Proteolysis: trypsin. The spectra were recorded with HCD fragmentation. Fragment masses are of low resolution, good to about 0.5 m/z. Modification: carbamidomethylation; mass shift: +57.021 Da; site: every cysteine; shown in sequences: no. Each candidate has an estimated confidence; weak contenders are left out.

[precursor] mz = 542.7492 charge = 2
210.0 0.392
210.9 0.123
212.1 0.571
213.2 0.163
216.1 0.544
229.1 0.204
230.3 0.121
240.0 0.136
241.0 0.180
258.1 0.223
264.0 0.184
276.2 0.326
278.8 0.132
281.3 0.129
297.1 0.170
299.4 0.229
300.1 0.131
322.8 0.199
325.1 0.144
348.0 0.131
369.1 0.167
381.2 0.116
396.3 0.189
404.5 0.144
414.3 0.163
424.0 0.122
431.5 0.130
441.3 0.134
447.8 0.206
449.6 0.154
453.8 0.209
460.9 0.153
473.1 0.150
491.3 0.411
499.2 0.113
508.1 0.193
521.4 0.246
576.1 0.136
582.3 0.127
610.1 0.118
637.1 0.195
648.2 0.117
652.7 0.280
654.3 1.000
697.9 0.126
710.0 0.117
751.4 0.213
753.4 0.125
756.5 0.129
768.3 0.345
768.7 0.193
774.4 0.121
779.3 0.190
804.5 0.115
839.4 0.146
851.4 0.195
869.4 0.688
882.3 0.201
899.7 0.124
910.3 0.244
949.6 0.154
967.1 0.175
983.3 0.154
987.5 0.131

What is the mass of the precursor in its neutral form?
The m/z less the proton mass (1.00728), all multiplied by 2, is 1083.484 Da.

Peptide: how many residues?
Residues: 9.

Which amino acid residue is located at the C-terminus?
It is lysine (K).

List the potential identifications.
TNTNYSQEK
Match probability: 0.99

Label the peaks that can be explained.
b2 = 216.1, y2-H2O = 258.1, y2 = 276.2, b3-NH3 = 300.1, y4 = 491.3, y5 = 654.3, y6 = 768.3, y7-H2O = 851.4, y7 = 869.4

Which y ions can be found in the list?
y2, y4, y5, y6 and y7.

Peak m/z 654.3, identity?
Ion: y5. m/z: 654.3. Corresponds to the last 5 residues (YSQEK), charge 1+.

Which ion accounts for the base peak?
Ion: y5. m/z: 654.3. Corresponds to the last 5 residues (YSQEK), charge 1+.

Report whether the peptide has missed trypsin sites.
Zero missed sites.